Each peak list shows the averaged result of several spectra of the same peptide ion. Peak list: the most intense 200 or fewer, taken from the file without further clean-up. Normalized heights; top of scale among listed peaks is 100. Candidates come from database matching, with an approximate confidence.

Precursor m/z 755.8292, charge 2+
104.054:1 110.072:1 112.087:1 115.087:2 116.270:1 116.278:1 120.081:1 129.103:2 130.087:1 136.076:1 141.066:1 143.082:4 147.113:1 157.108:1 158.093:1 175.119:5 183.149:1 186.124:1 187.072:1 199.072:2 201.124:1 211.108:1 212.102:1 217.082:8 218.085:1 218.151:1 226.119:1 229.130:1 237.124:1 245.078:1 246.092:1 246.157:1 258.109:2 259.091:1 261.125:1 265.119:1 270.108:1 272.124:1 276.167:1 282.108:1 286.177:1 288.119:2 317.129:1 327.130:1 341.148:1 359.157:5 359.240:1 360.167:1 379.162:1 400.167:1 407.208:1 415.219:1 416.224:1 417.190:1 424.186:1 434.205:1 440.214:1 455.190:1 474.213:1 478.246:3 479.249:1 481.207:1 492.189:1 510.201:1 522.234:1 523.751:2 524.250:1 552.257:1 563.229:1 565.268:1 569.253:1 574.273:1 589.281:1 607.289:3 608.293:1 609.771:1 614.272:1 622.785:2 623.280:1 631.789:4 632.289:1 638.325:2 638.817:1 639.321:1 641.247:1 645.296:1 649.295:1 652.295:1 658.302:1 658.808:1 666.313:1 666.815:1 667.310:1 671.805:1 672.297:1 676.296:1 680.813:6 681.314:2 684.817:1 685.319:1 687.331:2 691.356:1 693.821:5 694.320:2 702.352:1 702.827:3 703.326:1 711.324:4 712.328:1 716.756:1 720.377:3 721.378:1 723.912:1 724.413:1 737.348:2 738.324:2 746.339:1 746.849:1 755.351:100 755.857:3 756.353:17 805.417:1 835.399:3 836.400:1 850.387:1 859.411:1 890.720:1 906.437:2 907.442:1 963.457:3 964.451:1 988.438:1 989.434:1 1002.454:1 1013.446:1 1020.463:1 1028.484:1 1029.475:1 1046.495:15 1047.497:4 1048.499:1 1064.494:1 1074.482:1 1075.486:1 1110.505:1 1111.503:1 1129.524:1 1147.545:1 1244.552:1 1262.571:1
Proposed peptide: AADM[+15.9949]T[+42.0106]GADIEAMTR - almost certain
Modified residues: oxidation on M4 and acetylation on T5
Monoisotopic mass: 1509.6439 Da
Cleavages seen: 11 of 13
Source protein: Large ribosomal subunit protein uL11 (rplK, P0A7J7)
Species: Escherichia coli
Peak assignments:
104.05  immonium M
112.09  immonium R-NH3
115.09  a2
143.08  b2
157.11  y1-H2O
158.09  y1-NH3
175.12  y1
258.11  b3
272.12  int T[+42.0106]GA
276.17  y2
341.15  b4-CH4SO
407.21  y3
478.25  y4
479.25  y4 M+1
589.28  y5-H2O
607.29  y5
608.29  y5 M+1
720.38  y6
721.38  y6 M+1
835.40  y7
836.40  y7 M+1
906.44  y8
907.44  y8 M+1
963.46  y9
964.45  y9 M+1

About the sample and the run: Taxonomy: Escherichia coli. Ion dissociation was performed by HCD.